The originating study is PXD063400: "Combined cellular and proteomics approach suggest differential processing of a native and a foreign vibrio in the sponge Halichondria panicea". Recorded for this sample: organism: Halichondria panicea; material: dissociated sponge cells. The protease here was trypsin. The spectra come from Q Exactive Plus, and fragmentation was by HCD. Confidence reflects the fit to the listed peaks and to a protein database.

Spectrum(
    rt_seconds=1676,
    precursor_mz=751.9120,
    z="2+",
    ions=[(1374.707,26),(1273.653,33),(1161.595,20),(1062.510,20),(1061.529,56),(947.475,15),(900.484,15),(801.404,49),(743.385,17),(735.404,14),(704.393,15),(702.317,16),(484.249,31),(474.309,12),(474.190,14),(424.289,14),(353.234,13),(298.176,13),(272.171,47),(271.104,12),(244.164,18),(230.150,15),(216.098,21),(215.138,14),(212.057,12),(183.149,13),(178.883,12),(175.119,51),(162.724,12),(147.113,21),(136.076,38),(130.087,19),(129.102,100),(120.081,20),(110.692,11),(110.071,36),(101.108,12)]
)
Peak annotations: 175.119 [y1 +R] | 704.393 [y6] | 947.475 [y8 +NE] | 1061.529 [y9 +N] | 1273.653 [y11 +IV] | 1374.707 [y12 +T] | 230.150 [b2 +KT] | 424.289 [b4-18] | 101.108 [a1] | 743.385 [parent-17^2]
Leading candidate: KTIVNNESSEILR, 99%
Theoretical neutral mass: 1501.8100 Da
Error: -0.4 ppm
Share of listed intensity explained: 29%
Neutral mass: 1501.809 Da
Peptide ends: one end was not made by the enzyme